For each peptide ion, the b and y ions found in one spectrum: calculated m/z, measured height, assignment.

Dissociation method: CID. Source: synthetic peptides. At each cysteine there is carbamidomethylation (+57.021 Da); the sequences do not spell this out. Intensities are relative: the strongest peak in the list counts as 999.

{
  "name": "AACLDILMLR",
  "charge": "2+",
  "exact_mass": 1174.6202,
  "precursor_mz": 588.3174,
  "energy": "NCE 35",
  "peaks": [[175.119, 36, "y1"], [288.203, 220, "y2"], [303.112, 218, "b3"], [323.209, 1, "y5^2"], [380.723, 1, "y6^2"], [416.196, 119, "b4"], [419.243, 559, "y3"], [437.265, 3, "y7^2"], [517.280, 999, "y8^2"], [531.223, 125, "b5"], [532.328, 372, "y4"], [552.799, 77, "y9^2"], [644.307, 197, "b6"], [645.412, 193, "y5"], [757.391, 428, "b7"], [760.439, 479, "y6"], [873.523, 397, "y7"], [888.432, 198, "b8"], [1001.516, 135, "b9"], [1033.553, 109, "y8"], [1104.590, 1, "y9"]]
}

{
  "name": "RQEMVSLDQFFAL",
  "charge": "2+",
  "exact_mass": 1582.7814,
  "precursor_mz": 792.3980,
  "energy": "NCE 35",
  "peaks": [[285.167, 8, "b2"], [350.207, 30, "y3"], [366.179, 17, "b6^2"], [414.210, 28, "b3"], [480.234, 6, "b8^2"], [497.276, 42, "y4"], [544.264, 29, "b9^2"], [545.250, 89, "b4"], [617.798, 85, "b10^2"], [625.334, 101, "y5"], [644.318, 144, "b5"], [691.332, 543, "b11^2"], [726.851, 999, "b12^2"], [731.350, 45, "b6"], [740.361, 150, "y6"], [844.435, 291, "b7"], [853.445, 25, "y7"], [940.477, 69, "y8"], [959.461, 95, "b8"], [1039.546, 73, "y9"], [1087.520, 107, "b9"], [1170.586, 28, "y10"], [1234.589, 175, "b10"], [1299.629, 9, "y11"], [1381.657, 58, "b11"], [1452.694, 4, "b12"]]
}

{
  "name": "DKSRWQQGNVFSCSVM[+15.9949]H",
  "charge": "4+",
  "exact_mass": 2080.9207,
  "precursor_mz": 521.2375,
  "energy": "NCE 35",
  "peaks": [[156.077, 61, "y1"], [166.084, 3, "b3^2"], [201.594, 9, "y3^2"], [225.119, 3, "b5^3"], [244.129, 13, "b2"], [244.135, 13, "b4^2"], [245.110, 11, "y4^2"], [303.112, 38, "y2"], [310.491, 1, "b7^3"], [325.125, 91, "y5^2"], [329.498, 5, "b8^3"], [331.161, 6, "b3"], [337.174, 4, "b5^2"], [367.513, 14, "b9^3"], [368.641, 282, "y6^2"], [400.535, 89, "b10^3"], [402.181, 102, "y3"], [442.175, 106, "y7^2"], [449.558, 386, "b11^3"], [465.233, 23, "b7^2"], [478.569, 669, "b12^3"], [487.262, 20, "b4"], [489.213, 335, "y4"], [531.912, 10, "b13^3"], [550.765, 93, "b9^2"], [560.923, 49, "b14^3"], [577.242, 17, "y10^2"], [584.596, 20, "y14^3"], [600.299, 999, "b10^2"], [613.607, 21, "y15^3"], [641.271, 16, "y11^2"], [642.958, 41, "b16^3"], [649.243, 203, "y5"], [656.305, 33, "y16^3"], [673.342, 13, "b5"], [673.834, 547, "b11^2"], [705.300, 28, "y12^2"], [717.350, 105, "b12^2"], [736.275, 494, "y6"], [797.365, 46, "b13^2"], [798.340, 23, "y13^2"], [801.400, 8, "b6"], [840.881, 20, "b14^2"], [876.391, 5, "y14^2"], [883.344, 26, "y7"], [890.415, 4, "b15^2"], [919.907, 3, "y15^2"], [929.459, 1, "b7"], [982.412, 1, "y8"], [983.954, 1, "y16^2"], [986.480, 1, "b8"], [1096.455, 1, "y9"], [1199.592, 1, "b10"], [1281.535, 1, "y11"]]
}

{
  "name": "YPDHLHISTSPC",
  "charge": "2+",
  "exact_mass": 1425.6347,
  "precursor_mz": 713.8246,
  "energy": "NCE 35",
  "peaks": [[261.123, 5, "b2"], [276.101, 907, "y2"], [363.133, 200, "y3"], [376.150, 60, "b3"], [382.180, 2, "b6^2"], [401.182, 4, "y7^2"], [464.181, 20, "y4"], [482.238, 16, "b8^2"], [513.209, 43, "b4"], [526.253, 60, "y9^2"], [532.762, 4, "b9^2"], [551.213, 217, "y5"], [576.278, 75, "b10^2"], [583.767, 49, "y10^2"], [624.804, 130, "b11^2"], [626.293, 171, "b5"], [632.293, 121, "y11^2"], [664.297, 147, "y6"], [763.352, 198, "b6"], [801.356, 138, "y7"], [876.436, 659, "b7"], [914.440, 54, "y8"], [963.468, 130, "b8"], [1051.499, 127, "y9"], [1064.516, 214, "b9"], [1151.548, 999, "b10"], [1166.526, 49, "y10"], [1263.579, 4, "y11"]]
}

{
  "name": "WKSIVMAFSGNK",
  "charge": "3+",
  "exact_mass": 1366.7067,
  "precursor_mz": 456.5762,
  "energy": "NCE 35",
  "peaks": [[131.081, 1, "y2^2"], [147.113, 20, "y1"], [158.094, 8, "b2^2"], [203.108, 45, "y4^2"], [258.152, 10, "b4^2"], [261.156, 25, "y2"], [276.642, 268, "y5^2"], [307.687, 217, "b5^2"], [312.161, 266, "y6^2"], [315.182, 31, "b2"], [318.177, 321, "y3"], [373.207, 500, "b6^2"], [377.681, 702, "y7^2"], [402.214, 24, "b3"], [405.209, 652, "y4"], [408.725, 876, "b7^2"], [482.260, 378, "b8^2"], [515.298, 79, "b4"], [525.776, 305, "b9^2"], [527.273, 46, "y10^2"], [552.278, 999, "y5"], [554.286, 73, "b10^2"], [591.321, 53, "y11^2"], [614.366, 480, "b5"], [623.315, 664, "y6"], [745.407, 224, "b6"], [754.355, 267, "y7"], [816.444, 170, "b7"], [853.424, 4, "y8"], [963.512, 4, "b8"], [1050.544, 1, "b9"], [1053.540, 1, "y10"]]
}

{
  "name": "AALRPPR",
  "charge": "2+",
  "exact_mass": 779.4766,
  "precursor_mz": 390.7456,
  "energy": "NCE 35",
  "peaks": [[143.081, 99, "b2"], [175.119, 217, "y1"], [255.163, 57, "b5^2"], [256.166, 64, "b3"], [263.166, 69, "y4^2"], [272.172, 44, "y2"], [319.708, 176, "y5^2"], [355.227, 122, "y6^2"], [369.224, 999, "y3"], [412.267, 408, "b4"], [509.319, 98, "b5"], [525.326, 42, "y4"], [606.372, 30, "b6"], [638.410, 26, "y5"], [709.447, 6, "y6"]]
}

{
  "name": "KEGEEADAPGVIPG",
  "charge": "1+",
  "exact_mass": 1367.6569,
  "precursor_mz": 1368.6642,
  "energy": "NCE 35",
  "peaks": [[444.209, 30, "b4"], [539.319, 63, "y6"], [573.251, 87, "b5"], [610.356, 114, "y7"], [644.289, 138, "b6"], [725.383, 10, "y8"], [759.316, 432, "b7"], [796.420, 36, "y9"], [830.353, 564, "b8"], [925.463, 25, "y10"], [927.405, 44, "b9"], [984.427, 45, "b10"], [1054.505, 4, "y11"], [1083.495, 612, "b11"], [1111.527, 7, "y12"], [1196.579, 999, "b12"], [1240.569, 5, "y13"], [1293.632, 6, "b13"]]
}

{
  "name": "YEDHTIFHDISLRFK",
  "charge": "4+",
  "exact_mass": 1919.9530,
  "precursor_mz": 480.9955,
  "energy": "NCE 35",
  "peaks": [[147.113, 13, "y1"], [188.460, 2, "y4^3"], [217.471, 8, "y5^3"], [273.103, 30, "b4^2"], [282.187, 14, "y4^2"], [293.113, 159, "b2"], [294.181, 56, "y2"], [323.627, 23, "b5^2"], [325.703, 39, "y5^2"], [339.194, 139, "y8^3"], [348.491, 26, "b8^3"], [380.169, 18, "b6^2"], [382.245, 397, "y6^2"], [386.833, 109, "b9^3"], [388.217, 93, "y9^3"], [408.140, 85, "b3"], [424.528, 96, "b10^3"], [425.912, 71, "y10^3"], [439.758, 253, "y7^2"], [450.282, 33, "y3"], [453.539, 48, "b11^3"], [453.703, 28, "b7^2"], [459.594, 153, "y11^3"], [491.233, 21, "b12^3"], [505.281, 138, "y12^3"], [508.288, 385, "y8^2"], [522.233, 96, "b8^2"], [543.623, 999, "y13^3"], [545.199, 73, "b4"], [563.366, 51, "y4"], [579.746, 404, "b9^2"], [581.822, 564, "y9^2"], [592.290, 158, "b14^3"], [638.364, 143, "y10^2"], [646.247, 36, "b5"], [650.398, 244, "y5"], [679.804, 10, "b11^2"], [688.888, 124, "y11^2"], [736.346, 8, "b12^2"], [757.417, 3, "y12^2"], [759.331, 43, "b6"], [763.482, 62, "y6"], [814.397, 9, "b13^2"], [814.931, 9, "y13^2"], [878.509, 35, "y7"], [879.452, 27, "y14^2"], [906.399, 25, "b7"]]
}

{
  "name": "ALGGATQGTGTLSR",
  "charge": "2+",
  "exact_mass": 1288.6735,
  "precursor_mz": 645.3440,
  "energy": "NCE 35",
  "peaks": [[185.128, 6, "b2"], [242.150, 23, "b3"], [262.151, 147, "y2"], [299.171, 41, "b4"], [346.190, 1, "y7^2"], [370.208, 150, "b5"], [375.235, 120, "y3"], [410.220, 15, "y8^2"], [460.743, 40, "y9^2"], [471.256, 116, "b6"], [476.283, 99, "y4"], [496.262, 14, "y10^2"], [524.773, 55, "y11^2"], [533.304, 331, "y5"], [553.283, 788, "y12^2"], [599.315, 259, "b7"], [609.826, 88, "y13^2"], [634.352, 167, "y6"], [656.336, 39, "b8"], [691.373, 999, "y7"], [757.384, 99, "b9"], [814.405, 26, "b10"], [819.432, 487, "y8"], [915.453, 50, "b11"], [920.480, 724, "y9"], [991.517, 114, "y10"], [1028.537, 86, "b12"], [1048.538, 76, "y11"], [1105.560, 266, "y12"], [1115.569, 52, "b13"], [1218.644, 1, "y13"]]
}